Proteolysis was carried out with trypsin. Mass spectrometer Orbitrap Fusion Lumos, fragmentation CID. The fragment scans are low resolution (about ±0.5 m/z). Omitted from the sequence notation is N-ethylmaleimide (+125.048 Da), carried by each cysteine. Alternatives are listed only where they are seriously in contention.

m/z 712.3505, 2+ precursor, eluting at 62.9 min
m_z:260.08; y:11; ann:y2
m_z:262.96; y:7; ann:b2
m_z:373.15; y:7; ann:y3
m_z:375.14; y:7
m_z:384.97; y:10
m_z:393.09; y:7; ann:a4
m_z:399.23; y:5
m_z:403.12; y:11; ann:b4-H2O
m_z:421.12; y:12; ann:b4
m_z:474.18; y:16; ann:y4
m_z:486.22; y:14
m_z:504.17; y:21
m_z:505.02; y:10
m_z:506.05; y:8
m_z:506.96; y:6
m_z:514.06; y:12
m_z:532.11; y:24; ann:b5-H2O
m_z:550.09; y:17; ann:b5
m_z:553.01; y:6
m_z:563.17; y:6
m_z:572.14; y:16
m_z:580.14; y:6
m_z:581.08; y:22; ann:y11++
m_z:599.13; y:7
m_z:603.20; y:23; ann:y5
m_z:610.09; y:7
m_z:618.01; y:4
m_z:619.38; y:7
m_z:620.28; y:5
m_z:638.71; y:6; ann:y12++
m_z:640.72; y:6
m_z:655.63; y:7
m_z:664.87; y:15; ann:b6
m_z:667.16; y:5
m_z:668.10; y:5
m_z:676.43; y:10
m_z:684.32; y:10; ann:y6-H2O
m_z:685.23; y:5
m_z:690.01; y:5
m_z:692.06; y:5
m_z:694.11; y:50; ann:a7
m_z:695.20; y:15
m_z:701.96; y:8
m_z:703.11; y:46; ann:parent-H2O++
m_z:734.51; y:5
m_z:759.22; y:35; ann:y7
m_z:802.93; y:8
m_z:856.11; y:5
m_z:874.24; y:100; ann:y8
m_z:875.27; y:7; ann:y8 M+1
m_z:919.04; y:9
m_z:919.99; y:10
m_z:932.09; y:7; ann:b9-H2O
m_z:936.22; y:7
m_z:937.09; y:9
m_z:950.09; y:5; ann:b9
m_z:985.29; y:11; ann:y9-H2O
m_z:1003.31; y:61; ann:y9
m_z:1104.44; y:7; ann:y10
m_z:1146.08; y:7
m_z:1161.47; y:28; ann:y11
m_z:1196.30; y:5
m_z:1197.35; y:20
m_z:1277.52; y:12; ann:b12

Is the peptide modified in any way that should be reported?
No reportable modification.

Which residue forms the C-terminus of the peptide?
Lysine, i.e. K.

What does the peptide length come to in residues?
Number of residues: 13.

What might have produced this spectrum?
FDGTEDGVETILK, probability 99%

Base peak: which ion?
The identity of the m/z 874.24 peak is y8: the last 8 residues (DGVETILK), charge 1+.

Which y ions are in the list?
y2, y3, y4, y5, y7, y8, y9, y10, y11 and y12.

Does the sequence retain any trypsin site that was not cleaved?
Missed sites: 0.